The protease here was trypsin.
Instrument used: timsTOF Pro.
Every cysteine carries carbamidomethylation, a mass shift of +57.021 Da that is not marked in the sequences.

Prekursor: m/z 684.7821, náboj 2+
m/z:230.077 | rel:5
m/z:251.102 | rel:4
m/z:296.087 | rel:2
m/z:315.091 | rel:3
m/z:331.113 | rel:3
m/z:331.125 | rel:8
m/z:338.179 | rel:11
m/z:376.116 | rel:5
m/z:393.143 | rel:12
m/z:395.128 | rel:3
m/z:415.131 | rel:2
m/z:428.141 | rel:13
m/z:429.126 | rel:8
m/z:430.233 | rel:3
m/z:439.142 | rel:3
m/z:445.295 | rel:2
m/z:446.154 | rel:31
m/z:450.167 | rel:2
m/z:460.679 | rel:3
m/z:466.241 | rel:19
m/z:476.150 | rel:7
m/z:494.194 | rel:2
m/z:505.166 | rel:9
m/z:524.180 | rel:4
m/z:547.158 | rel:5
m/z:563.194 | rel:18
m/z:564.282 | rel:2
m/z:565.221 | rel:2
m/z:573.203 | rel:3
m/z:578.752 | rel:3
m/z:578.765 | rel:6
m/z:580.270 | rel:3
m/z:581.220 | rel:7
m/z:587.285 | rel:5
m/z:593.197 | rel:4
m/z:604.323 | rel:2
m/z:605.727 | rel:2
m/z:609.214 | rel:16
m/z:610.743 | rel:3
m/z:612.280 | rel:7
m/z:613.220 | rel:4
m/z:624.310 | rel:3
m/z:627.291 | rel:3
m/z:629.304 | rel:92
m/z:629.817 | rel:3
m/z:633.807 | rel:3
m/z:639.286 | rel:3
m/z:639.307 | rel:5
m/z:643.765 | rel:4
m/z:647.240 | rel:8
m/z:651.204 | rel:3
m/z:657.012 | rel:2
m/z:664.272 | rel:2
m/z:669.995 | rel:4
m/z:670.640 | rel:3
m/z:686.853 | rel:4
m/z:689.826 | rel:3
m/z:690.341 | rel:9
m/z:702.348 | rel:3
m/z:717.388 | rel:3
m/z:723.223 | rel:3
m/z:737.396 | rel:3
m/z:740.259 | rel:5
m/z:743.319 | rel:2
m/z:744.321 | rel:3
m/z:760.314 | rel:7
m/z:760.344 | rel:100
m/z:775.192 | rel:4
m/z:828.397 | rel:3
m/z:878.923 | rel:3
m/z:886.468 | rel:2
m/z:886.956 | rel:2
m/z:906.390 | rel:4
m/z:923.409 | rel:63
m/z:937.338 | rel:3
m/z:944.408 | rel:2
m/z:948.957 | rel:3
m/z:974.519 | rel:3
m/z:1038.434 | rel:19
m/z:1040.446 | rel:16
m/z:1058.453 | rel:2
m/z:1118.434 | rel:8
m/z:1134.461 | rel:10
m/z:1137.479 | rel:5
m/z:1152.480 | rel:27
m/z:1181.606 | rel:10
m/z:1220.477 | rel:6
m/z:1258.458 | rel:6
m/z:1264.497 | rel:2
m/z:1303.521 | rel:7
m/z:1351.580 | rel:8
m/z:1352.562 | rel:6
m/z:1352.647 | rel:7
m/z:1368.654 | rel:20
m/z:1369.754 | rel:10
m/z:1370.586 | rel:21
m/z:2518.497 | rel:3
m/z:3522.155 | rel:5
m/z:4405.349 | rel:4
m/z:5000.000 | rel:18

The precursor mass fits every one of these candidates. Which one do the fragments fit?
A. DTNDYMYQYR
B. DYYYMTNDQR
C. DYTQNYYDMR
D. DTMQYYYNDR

DTNDYMYQYR, labeled A. Ion types: b and y; matched: 11 for A, 0 for B, 0 for C and 1 for D.

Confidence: 99%
Peak labels: y2+ at 338.18, y3+ at 466.24, y4+ at 629.30, y5+ at 760.34, y6+ at 923.41, y7+ at 1038.43, y8+ at 1152.48, b3+ at 331.13, b4+ at 446.15, b5+ at 609.21, b6+ at 740.26, y4-NH3+ at 612.28, y5-NH3+ at 743.32, y6-NH3+ at 906.39, y8-H2O+ at 1134.46, b4-H2O+ at 428.14, b4-NH3+ at 429.13, b6-NH3+ at 723.22, a5+ at 581.22, int. ND at 230.08, int. NDY at 393.14, int. NDYM at 524.18, int. DYMY at 573.20